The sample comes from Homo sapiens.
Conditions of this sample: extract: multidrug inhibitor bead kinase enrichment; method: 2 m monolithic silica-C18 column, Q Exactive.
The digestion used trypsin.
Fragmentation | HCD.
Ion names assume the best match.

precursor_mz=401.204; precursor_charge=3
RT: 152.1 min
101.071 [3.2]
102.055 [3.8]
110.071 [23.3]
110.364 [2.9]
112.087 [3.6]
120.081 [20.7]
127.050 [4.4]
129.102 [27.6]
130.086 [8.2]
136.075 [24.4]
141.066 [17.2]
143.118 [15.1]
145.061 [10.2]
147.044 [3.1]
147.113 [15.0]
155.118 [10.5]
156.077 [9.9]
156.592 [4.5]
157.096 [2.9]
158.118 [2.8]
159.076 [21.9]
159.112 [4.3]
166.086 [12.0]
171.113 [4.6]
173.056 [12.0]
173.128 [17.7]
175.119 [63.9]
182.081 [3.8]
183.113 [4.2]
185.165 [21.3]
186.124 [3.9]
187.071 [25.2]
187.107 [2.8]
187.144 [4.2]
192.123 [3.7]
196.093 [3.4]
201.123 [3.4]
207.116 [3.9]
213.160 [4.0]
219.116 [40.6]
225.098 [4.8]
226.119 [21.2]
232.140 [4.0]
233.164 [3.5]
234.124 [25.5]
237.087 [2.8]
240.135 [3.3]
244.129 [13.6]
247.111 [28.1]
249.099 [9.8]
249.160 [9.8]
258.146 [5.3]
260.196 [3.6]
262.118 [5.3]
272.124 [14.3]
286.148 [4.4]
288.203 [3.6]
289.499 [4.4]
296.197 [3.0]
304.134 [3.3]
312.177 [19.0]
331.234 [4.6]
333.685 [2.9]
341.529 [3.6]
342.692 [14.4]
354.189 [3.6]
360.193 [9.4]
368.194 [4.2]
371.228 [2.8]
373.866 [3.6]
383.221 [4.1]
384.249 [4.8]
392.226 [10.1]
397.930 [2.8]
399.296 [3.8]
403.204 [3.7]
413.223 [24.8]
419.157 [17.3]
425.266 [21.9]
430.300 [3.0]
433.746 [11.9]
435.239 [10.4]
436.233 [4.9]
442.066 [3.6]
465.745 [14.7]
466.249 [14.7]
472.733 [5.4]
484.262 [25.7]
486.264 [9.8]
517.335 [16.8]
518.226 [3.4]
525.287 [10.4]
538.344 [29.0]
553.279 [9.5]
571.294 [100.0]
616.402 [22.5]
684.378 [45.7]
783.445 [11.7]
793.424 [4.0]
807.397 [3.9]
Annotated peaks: y1 at 175.119, y2 at 312.177, y2^2 at 156.592, y3 at 413.223, y3^2 at 207.116, y4 at 484.262, y5 at 571.294, y5^2 at 286.148, y6 at 684.378, y6^2 at 342.692, y7 at 783.445, y7^2 at 392.226, y8^2 at 465.745, b2 at 173.056, b3 at 272.124, b4 at 419.157, b5 at 518.226, y4-18 at 466.249, y4-17^2 at 234.124, y5-18 at 553.279, y6-18^2 at 333.685, y7-18^2 at 383.221, y8-64^2 at 433.746, a2 at 145.061, a3 at 244.129, int(GV-28) at 129.102, int(SA-18) at 141.066, int(GV) at 157.096, int(SA) at 159.076, int(LS-28) at 173.128, int(LS-18) at 183.113, int(VL-28) at 185.165, int(LS) at 201.123, int(VL) at 213.160, int(VM(ox)-28) at 219.116, int(VM(ox)) at 247.111, int(GVM(ox)) at 304.134, int(M(ox)VL) at 360.193, int(VLSA) at 371.228, imm(H) at 110.071, imm(R-17) at 112.087
Proposed peptide: DGVM(ox)VLSATHR (99%)
Chemical formula: C49H84N16O17S
Source protein: 5'-AMP-activated protein kinase subunit beta-1 (PRKAB1, Q9Y478)
Position in protein: 246-256